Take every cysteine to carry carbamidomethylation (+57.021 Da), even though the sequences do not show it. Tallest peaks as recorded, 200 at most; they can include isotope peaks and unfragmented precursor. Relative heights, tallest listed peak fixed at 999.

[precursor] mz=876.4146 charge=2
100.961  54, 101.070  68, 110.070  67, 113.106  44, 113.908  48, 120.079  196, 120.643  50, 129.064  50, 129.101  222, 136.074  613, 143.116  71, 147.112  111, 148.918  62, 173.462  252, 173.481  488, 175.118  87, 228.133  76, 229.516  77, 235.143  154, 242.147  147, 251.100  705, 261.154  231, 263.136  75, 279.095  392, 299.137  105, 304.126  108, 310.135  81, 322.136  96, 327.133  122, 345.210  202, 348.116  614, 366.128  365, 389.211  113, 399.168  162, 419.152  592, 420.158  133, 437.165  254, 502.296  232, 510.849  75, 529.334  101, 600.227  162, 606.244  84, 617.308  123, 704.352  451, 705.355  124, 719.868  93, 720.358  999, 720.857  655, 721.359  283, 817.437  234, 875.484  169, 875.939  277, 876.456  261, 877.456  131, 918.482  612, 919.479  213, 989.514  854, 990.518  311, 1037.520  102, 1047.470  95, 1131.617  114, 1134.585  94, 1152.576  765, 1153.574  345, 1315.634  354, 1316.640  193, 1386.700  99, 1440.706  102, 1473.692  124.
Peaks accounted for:
147.112,y_1
261.154,y_2
389.211,y_3
502.296,y_4
704.352,y_6
817.437,y_7
918.482,y_8
989.514,y_9
1152.576,y_10
1315.634,y_11
1386.700,y_12
1473.692,y_13
279.095,b_2
366.128,b_3
437.165,b_4
600.227,b_5
129.101,y_1-H2O
1134.585,y_10-H2O
348.116,b_3-H2O
419.152,b_4-H2O
251.100,a_2
242.147,int(LQ)
299.137,int(YY-CO)
304.126,int(YSA-H2O)
322.136,int(YSA)
327.133,int(YY)
101.070,immonium Q
136.074,immonium Y
420.158,b_4-H2O isotope
705.355,y_6 isotope
919.479,y_8 isotope
990.518,y_9 isotope
1153.574,y_10 isotope
1316.640,y_11 isotope
Possible identities:
* DYSAYYATISDLQNK, probability 0.99
Formula: C78H114N18O28; Calculated monoisotopic mass: 1750.8050 Da; Intensity explained: 63%; Protein match: Type I cytoskeletal 13-like protein (ROHU_035634, A0A498NRP5); Organism: Labeo rohita

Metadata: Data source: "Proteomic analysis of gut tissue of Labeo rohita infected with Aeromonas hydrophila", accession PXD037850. The analysed material came from Labeo rohita. The sample: material: intestine tissue; treatment: vehicle (PBS injection); time: 48 hours post infection. The protein sample was treated with trypsin for digestion. Fragment spectra were generated by HCD and measured on Orbitrap Fusion.